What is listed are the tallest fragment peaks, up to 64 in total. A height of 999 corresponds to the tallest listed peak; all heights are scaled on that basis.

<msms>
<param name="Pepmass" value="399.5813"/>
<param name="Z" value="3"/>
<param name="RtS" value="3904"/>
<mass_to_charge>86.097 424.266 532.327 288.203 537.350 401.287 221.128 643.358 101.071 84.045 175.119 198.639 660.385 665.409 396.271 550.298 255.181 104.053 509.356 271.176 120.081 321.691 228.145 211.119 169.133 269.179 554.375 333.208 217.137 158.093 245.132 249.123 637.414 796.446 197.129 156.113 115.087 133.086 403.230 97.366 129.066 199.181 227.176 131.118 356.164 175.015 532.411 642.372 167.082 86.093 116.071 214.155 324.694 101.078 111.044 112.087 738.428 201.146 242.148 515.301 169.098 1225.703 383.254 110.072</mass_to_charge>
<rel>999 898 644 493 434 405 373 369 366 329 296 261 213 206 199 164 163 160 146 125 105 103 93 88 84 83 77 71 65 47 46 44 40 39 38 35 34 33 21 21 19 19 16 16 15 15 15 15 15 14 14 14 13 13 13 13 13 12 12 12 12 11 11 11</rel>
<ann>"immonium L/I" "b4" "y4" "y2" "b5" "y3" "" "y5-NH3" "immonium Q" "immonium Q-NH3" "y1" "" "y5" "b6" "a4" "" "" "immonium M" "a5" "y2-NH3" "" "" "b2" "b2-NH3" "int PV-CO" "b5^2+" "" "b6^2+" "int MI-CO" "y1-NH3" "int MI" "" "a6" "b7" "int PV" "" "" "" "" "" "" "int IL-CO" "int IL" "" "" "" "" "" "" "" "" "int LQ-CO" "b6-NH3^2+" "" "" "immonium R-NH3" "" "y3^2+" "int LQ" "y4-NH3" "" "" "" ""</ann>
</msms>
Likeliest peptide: ARPVLQMILR (confident, 99%)
PTMs: none; Formula: C53H97N17O12S; Theoretical neutral mass: 1195.7223 Da; Matched intensity: 81%; Bonds covered: 7 of 9; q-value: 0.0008; From protein: Small ribosomal subunit protein uS9 (rpsI, A1B6B0); Protein positions: 69-78; Specificity: one end was not made by the enzyme; Order not shown by the fragments: A1-R2, P3-V4

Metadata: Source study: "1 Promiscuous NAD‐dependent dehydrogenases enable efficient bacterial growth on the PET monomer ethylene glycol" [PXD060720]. This sample is of Paracoccus denitrificans SD1 origin. Sample details: material: cells. Cleavage enzyme: trypsin. Instrument used: Orbitrap Exploris 480. Fragmentation used: HCD.